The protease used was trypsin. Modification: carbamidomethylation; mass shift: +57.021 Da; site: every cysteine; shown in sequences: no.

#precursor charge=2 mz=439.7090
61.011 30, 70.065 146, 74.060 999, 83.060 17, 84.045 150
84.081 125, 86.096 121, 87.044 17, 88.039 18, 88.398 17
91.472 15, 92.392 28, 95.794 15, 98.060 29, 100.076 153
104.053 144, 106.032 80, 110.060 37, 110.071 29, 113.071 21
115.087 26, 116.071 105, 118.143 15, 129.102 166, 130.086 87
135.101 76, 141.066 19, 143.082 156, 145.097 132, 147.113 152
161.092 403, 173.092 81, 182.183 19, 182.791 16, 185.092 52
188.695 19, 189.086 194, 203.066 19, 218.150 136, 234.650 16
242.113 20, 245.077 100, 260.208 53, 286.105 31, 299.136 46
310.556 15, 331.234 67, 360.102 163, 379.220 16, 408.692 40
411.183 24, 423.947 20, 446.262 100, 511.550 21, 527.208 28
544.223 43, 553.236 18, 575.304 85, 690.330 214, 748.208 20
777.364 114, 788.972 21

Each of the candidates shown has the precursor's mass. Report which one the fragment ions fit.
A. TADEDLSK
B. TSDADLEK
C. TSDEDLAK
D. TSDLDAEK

Option C. Matched b and y fragment ions: 3 for A, 5 for B, 8 for C and 5 for D.

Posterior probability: 99%
Assigned peaks:
  147.113 y1
  218.150 y2
  331.234 y3
  446.262 y4
  575.304 y5
  690.330 y6
  777.364 y7
  189.086 b2
  129.102 y1-H2O
  130.086 y1-NH3
  286.105 b3-H2O
  74.060 a1
  161.092 a2
  203.066 int SD
  245.077 int DE
  360.102 int DED
  84.045 imm E-H2O
  84.081 imm K-NH3
  86.096 imm L/I
  88.039 imm D